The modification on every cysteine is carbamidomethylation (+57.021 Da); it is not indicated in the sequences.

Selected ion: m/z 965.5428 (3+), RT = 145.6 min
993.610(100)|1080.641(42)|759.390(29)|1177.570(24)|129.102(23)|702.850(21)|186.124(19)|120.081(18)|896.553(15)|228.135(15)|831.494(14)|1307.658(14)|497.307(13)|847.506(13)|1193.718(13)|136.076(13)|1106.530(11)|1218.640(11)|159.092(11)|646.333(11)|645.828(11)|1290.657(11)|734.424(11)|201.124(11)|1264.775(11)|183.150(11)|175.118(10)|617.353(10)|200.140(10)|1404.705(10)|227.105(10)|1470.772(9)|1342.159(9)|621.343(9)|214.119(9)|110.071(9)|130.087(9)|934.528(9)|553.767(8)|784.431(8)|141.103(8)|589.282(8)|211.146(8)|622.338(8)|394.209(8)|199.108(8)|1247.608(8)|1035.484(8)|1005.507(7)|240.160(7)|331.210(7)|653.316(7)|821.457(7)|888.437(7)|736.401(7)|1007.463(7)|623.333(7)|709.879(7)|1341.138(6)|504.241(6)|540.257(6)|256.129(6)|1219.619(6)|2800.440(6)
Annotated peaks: 896.55 -> y8, 993.61 -> y9 +P, 497.31 -> y9²⁺, 1080.64 -> y10 +S, 1193.72 -> y11 +L, 1264.78 -> y12 +A, 1035.48 -> b11, 1106.53 -> b12 +A, 553.77 -> b12²⁺, 1177.57 -> b13 +A, 589.28 -> b13²⁺, 1290.66 -> b14 +L, 645.83 -> b14²⁺, 1404.71 -> b15 +N, 702.85 -> b15²⁺, 759.39 -> b16²⁺ +I, 129.10 -> y1-H2O, 130.09 -> y1-NH3, 211.15 -> b2-NH3, 186.12 -> int. KG, 200.14 -> int. LN-CO, 201.12 -> int. LS, 214.12 -> int. AAA, 228.14 -> int. LN, 394.21 -> int. PPAQ, 120.08 -> immonium F, 646.33 -> b14²⁺+i
Putative peptide: VKGFGGAMTDAAALNILALSPPAQNLLLK
Reliability: highly likely
Competing matches: none
Modifications: none; Elemental formula: C131H220N34O37S; Calculated monoisotopic mass: 2893.6099 Da; Bonds covered: 11 of 28; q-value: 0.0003; Observed mass: 2893.607 Da; Order taken from the database: V1-A11, P22-K29

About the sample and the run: Sample source (organism): Homo sapiens. Experimental condition: material: urine; method: Orbitrap Exploris 480, FAIMS 3 compensation voltages, 180 min gradient. Protease used: trypsin. The peptide ions were fragmented by HCD.